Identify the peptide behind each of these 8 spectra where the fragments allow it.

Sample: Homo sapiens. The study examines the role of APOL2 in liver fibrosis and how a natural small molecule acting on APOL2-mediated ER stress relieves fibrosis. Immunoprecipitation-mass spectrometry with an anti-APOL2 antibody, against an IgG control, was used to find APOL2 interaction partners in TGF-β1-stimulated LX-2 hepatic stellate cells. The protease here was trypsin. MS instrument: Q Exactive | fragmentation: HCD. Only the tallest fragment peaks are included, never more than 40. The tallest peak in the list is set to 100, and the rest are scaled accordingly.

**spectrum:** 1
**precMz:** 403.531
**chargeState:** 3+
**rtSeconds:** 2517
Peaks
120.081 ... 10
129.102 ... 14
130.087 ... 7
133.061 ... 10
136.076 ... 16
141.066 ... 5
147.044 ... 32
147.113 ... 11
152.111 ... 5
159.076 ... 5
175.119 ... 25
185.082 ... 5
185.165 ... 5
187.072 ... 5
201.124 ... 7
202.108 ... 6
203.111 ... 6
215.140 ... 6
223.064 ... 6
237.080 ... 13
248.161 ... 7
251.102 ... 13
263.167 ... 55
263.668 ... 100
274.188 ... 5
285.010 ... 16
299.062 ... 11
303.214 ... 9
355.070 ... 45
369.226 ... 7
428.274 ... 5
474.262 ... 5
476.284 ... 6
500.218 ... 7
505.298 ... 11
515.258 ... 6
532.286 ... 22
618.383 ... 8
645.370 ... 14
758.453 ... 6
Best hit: MN[+0.9840]GM[+15.9949]LLNDRK (prob. 55%); M[+15.9949]N[+0.9840]GMLLNDRK (prob. 25%); something else (prob. 20%)
Fragment ions (best match): [(129.102, "y1-H2O"), (130.087, "y1-NH3"), (147.113, "y1"), (152.111, "y2++"), (303.214, "y2"), (500.218, "b5-CH4SO"), (515.258, "y4-NH3"), (532.286, "y4"), (645.370, "y5"), (758.453, "y6")]

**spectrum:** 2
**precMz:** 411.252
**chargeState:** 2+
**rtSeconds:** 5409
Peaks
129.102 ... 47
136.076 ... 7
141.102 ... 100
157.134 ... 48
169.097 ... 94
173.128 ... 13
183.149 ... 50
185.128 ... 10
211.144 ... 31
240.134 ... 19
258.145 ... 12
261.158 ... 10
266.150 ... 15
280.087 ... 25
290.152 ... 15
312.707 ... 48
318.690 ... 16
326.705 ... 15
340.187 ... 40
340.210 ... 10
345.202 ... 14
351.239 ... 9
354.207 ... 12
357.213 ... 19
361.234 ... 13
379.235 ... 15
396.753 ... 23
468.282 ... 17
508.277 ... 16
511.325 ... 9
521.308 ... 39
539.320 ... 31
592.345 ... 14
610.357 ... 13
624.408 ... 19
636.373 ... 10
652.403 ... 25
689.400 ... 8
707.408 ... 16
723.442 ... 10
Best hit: LAPARHR at M+1 (prob. 65%); something else (prob. 35%)
Fragment ions: [(157.134, "a2"), (185.128, "b2"), (318.690, "y5++"), (354.207, "y6++"), (468.282, "y3"), (521.308, "y4-H2O"), (539.320, "y4"), (636.373, "y5"), (707.408, "y6")]

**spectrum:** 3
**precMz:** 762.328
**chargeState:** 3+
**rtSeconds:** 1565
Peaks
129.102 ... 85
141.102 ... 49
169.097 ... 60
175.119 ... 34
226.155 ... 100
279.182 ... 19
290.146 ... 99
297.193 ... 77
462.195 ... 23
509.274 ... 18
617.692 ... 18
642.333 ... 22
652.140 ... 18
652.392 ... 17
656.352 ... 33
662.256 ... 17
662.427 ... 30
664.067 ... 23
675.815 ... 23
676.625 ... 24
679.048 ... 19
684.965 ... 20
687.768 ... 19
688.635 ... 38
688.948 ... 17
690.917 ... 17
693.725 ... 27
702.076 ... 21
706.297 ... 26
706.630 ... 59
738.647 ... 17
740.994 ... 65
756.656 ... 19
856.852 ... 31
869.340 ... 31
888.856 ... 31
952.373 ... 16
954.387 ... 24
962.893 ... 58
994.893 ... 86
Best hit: APKPDGPGGGPGGSHM[+31.9898]GGNYGDDR (prob. 35%); something else (prob. 65%)
Fragment ions: [(141.102, "a2"), (169.097, "b2"), (175.119, "y1"), (279.182, "b3-H2O"), (290.146, "y2"), (297.193, "b3"), (462.195, "y4"), (509.274, "b5"), (706.297, "y22+++"), (706.630, "y22+++ M+1"), (738.647, "y23+++"), (756.656, "parent-NH3+++"), (888.856, "y19++"), (994.893, "y21++")]

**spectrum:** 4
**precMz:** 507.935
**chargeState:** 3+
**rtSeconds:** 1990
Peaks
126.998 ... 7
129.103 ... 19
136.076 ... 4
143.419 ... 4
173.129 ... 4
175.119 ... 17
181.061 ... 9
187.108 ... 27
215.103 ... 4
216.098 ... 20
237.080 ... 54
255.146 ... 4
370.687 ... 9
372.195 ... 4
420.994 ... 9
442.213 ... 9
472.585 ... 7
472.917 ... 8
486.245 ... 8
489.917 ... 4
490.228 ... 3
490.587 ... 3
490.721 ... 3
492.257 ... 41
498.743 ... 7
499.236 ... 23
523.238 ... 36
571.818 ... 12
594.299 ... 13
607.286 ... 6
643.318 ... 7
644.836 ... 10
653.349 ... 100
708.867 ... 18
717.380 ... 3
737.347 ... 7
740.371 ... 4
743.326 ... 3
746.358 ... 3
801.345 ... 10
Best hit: SQYERPNETKIR at M+1 (prob. 70%); something else (prob. 30%)
Fragment ions: [(136.076, "Y immonium"), (175.119, "y1"), (216.098, "b2"), (571.818, "y9++"), (644.836, "y10-NH3++"), (653.349, "y10++"), (708.867, "y11-NH3++"), (717.380, "y11++")]

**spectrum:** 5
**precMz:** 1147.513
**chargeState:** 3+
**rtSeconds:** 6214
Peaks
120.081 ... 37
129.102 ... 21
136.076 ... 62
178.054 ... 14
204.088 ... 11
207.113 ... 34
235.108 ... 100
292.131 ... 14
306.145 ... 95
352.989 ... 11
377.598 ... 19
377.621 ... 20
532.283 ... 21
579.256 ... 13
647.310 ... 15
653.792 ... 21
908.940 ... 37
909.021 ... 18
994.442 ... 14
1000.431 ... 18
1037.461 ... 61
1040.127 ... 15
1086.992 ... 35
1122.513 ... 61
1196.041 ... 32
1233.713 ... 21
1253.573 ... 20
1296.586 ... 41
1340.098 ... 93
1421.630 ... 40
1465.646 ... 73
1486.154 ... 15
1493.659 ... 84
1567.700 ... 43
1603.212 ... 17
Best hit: YAAFGSYSSNFAVSTLTSYDWSDRDDATQGR at M+2 (prob. 90%)
Fragment ions: [(120.081, "F immonium"), (136.076, "Y immonium"), (207.113, "a2"), (235.108, "b2"), (292.131, "internal FGS"), (306.145, "b3"), (532.283, "y5"), (579.256, "b6-H2O"), (647.310, "y6"), (653.792, "y11++"), (1037.461, "y18++"), (1086.992, "y19++"), (1122.513, "y20++"), (1196.041, "y21++"), (1296.586, "y23++"), (1340.098, "y24++"), (1493.659, "y27++")]

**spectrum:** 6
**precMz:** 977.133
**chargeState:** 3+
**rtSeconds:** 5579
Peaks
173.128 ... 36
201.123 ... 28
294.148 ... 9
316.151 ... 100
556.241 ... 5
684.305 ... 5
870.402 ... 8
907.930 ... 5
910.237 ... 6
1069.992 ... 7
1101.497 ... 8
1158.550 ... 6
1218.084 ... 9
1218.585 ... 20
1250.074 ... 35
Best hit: SLDLPSIGGSSVGKEDSEDALSVQFDM[+15.9949]K at M+2 (prob. 90%)
Fragment ions: [(173.128, "a2"), (201.123, "b2"), (294.148, "y2"), (316.151, "b3"), (556.241, "y4"), (684.305, "y5"), (870.402, "y7"), (1101.497, "y21++"), (1218.084, "y24-CH4SO++"), (1218.585, "y24-CH4SO++ M+1"), (1250.074, "y24++")]

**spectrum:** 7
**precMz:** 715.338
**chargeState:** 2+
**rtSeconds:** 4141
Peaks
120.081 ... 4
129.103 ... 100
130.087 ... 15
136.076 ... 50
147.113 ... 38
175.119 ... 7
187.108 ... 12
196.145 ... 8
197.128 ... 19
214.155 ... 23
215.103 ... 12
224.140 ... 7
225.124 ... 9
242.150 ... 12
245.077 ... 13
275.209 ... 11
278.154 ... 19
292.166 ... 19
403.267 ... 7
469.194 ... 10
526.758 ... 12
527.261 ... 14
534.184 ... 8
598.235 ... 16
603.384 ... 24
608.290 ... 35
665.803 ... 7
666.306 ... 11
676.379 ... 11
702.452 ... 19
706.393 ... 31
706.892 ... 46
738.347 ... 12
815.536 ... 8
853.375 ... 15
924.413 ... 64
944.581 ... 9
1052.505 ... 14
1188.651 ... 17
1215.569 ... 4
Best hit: VDYKADEW[+31.9898]LMK (prob. 85%); something else (prob. 15%)
Fragment ions: [(129.103, "y1-H2O"), (130.087, "y1-NH3"), (136.076, "Y immonium"), (147.113, "y1"), (187.108, "a2"), (215.103, "b2"), (278.154, "y2"), (526.758, "y8++"), (527.261, "y8++ M+1"), (534.184, "internal ADEW[+31.9898]"), (608.290, "y9++"), (665.803, "y10++"), (666.306, "y10++ M+1"), (738.347, "y5"), (853.375, "y6"), (924.413, "y7"), (1052.505, "y8"), (1215.569, "y9")]

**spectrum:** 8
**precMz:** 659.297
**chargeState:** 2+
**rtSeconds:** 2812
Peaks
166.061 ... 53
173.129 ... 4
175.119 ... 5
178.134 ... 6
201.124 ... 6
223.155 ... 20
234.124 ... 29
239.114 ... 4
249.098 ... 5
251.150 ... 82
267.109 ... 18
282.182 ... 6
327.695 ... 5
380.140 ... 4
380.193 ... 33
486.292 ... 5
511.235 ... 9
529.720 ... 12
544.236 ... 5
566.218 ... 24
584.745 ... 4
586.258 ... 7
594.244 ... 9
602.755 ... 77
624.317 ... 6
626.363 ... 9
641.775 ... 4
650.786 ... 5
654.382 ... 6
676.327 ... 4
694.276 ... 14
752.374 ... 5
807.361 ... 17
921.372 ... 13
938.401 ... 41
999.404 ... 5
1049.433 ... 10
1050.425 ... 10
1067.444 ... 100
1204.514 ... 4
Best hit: IHEMLQPGQDQ + a sodium ion in place of a proton (+21.982 Da) (site open) (prob. 90%)
Fragment ions: [(223.155, "a2"), (239.114, "internal HE-CO"), (249.098, "internal HE-H2O"), (251.150, "b2"), (267.109, "internal HE"), (380.193, "b3"), (511.235, "b4"), (566.218, "y5"), (586.258, "b10++"), (594.244, "y10-NH3++"), (602.755, "y10++"), (624.317, "b5"), (650.786, "parent-NH3++"), (694.276, "y6"), (752.374, "b6"), (807.361, "y7"), (921.372, "y8-NH3"), (938.401, "y8"), (1049.433, "y9-H2O"), (1050.425, "y9-NH3"), (1067.444, "y9")]